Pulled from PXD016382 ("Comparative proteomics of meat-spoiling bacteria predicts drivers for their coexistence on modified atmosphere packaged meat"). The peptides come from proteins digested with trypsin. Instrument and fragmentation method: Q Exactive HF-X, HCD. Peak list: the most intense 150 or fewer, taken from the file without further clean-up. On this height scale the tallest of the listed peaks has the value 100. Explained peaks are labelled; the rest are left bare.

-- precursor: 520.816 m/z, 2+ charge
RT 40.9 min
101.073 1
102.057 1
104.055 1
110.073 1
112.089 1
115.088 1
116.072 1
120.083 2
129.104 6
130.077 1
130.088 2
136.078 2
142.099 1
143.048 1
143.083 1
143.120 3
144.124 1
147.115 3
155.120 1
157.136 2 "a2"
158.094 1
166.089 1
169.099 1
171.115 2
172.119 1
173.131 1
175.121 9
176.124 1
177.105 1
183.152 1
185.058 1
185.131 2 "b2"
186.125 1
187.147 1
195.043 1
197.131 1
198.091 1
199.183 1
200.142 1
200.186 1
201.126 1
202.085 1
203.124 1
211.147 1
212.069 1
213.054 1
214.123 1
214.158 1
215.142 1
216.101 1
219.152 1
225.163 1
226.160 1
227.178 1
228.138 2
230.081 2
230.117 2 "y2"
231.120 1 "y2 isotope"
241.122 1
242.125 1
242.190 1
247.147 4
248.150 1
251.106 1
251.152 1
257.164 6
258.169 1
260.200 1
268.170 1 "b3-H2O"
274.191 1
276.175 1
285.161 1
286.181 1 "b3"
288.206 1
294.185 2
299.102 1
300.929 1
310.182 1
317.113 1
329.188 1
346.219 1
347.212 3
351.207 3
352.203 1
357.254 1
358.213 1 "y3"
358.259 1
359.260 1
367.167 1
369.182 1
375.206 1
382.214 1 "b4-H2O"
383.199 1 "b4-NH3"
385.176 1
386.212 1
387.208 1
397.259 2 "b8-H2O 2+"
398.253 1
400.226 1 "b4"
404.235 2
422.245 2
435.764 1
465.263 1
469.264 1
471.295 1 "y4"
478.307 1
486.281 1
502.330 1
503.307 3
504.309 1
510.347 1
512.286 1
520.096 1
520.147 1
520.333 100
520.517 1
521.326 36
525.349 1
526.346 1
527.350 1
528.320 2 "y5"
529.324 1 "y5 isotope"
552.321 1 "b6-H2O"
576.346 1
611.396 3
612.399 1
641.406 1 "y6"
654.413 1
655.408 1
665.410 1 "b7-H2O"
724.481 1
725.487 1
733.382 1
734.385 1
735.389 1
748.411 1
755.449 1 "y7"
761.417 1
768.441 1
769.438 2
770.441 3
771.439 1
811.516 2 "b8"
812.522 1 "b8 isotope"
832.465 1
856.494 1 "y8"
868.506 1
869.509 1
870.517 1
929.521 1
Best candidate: ALTNIGIKPN 90%
Mods: none
Chemical formula: C46H81N13O14
Cleavages seen: 7 of 9
Peptide ends: one end was not made by the enzyme
Order not shown by the fragments: A1-L2, P9-N10